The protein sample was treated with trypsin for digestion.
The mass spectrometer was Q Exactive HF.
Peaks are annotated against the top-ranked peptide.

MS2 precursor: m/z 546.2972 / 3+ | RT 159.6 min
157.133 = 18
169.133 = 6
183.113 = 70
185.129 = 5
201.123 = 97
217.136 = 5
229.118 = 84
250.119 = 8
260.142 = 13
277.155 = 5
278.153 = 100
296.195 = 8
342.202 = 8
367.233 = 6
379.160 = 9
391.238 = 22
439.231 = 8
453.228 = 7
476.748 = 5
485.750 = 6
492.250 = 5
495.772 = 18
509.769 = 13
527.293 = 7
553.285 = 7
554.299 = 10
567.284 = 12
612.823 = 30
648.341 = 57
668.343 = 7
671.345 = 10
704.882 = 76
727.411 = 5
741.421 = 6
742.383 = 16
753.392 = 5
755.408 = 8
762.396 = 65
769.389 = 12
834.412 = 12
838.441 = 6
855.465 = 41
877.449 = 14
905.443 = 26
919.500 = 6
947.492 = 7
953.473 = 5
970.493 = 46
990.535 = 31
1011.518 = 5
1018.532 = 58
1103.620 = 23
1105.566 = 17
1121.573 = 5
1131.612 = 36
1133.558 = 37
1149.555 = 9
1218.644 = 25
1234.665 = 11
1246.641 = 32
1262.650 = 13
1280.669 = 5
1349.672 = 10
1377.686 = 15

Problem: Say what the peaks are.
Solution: y2+ at 278.153; y3+ at 391.238; y4+ at 554.299; y5+ at 668.343; y6+ at 769.389; y8+ at 1011.518; y10++ at 612.823; y11++ at 648.341; y12++ at 704.882; y13++ at 762.396; b2+ at 229.118; b3+ at 342.202; b7+ at 755.408; b11+ at 1246.641; y2-H2O+ at 260.142; y13-H2O++ at 753.392; a2+ at 201.123; a7+ at 727.411; a11+ at 1218.644; internal-LA-CO at 157.133; internal-LA at 185.129; internal-YL at 277.155; internal-TNY at 379.160

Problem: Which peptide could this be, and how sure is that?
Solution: LDLAGRELTNYLMK, probability 0.99

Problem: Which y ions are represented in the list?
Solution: y2, y3, y4, y5, y6, y8, y10, y11, y12 and y13.

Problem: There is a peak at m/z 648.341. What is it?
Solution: The m/z 648.341 peak is y11++, meaning the last 11 residues (AGRELTNYLMK), charge 2+.

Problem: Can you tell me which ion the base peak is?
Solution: m/z 278.153 represents y2+, namely the last 2 residues (MK), charge 1+.

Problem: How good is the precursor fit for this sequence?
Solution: Calculated m/z 546.2958 implies an error of +2.6 ppm.